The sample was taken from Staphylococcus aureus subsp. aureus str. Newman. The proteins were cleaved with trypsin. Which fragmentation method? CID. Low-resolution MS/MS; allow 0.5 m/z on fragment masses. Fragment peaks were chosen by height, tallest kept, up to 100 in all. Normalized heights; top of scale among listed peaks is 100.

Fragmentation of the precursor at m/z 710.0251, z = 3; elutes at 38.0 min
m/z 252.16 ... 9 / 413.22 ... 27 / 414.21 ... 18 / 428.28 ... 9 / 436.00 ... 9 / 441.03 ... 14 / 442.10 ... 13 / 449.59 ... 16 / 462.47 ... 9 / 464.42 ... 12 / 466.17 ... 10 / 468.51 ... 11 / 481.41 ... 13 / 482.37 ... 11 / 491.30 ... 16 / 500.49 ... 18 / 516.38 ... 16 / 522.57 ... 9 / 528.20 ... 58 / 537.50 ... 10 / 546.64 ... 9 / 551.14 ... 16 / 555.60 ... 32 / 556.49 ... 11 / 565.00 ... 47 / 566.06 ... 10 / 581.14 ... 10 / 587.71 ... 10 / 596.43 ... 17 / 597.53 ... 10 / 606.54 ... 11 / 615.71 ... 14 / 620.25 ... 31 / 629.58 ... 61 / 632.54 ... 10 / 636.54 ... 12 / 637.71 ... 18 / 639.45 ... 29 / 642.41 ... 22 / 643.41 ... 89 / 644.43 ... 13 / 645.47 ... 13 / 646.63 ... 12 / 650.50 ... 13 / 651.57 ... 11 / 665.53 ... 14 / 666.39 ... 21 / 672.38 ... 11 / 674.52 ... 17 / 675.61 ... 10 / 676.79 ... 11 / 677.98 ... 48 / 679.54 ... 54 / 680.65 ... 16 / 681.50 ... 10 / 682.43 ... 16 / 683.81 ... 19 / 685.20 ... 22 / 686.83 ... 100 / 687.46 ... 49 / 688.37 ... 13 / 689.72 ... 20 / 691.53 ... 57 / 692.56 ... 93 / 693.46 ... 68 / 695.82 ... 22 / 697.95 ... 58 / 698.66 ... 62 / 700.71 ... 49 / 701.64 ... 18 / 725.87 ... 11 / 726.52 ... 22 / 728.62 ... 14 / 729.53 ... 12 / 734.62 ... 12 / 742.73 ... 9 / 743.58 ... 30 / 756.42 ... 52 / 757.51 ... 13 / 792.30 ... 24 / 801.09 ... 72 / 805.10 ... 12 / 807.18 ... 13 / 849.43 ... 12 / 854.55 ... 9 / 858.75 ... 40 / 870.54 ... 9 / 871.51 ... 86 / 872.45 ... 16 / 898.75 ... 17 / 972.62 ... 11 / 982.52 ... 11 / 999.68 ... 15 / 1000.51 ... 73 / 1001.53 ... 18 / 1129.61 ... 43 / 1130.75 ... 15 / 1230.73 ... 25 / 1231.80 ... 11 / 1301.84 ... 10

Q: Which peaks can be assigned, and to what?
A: 413.22 = y3 +NNR(+10), 528.20 = y4 +D, 643.41 = y5 +D, 756.42 = y6 +L, 871.51 = y7 +D, 1000.51 = y8 +E, 1129.61 = y9 +E, 1230.73 = y10 +T, 807.18 = y14(2+), 516.38 = b4, 726.52 = b6 +PI, 898.75 = b8 +TA, 999.68 = b9 +T, 500.49 = b9(2+), 565.00 = b10(2+) +E, 629.58 = b11(2+) +E, 686.83 = b12(2+) +D, 743.58 = b13(2+) +L, 801.09 = b14(2+) +D, 858.75 = b15(2+) +D, 972.62 = b17(2+) +NN, 596.43 = b5-17, 677.98 = b12-18(2+), 644.43 = y5 13C, 757.51 = y6 13C, 872.45 = y7 13C, 1001.53 = y8 13C, 1130.75 = y9 13C, 1231.80 = y10 13C

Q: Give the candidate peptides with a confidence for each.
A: VNR(+10)K(+8)PITATEEDLDDNNR(+10)
Assignment confidence: 99%

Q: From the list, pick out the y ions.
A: y3, y4, y5, y6, y7, y8, y9, y10 and y14.

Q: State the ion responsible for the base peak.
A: That peak, m/z 686.83, is b12(2+): the first 12 residues (VNRKPITATEED), charge 2+.

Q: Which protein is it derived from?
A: Ribosomal RNA small subunit methyltransferase H (rsmH, A6QG79), residues 281 to 298.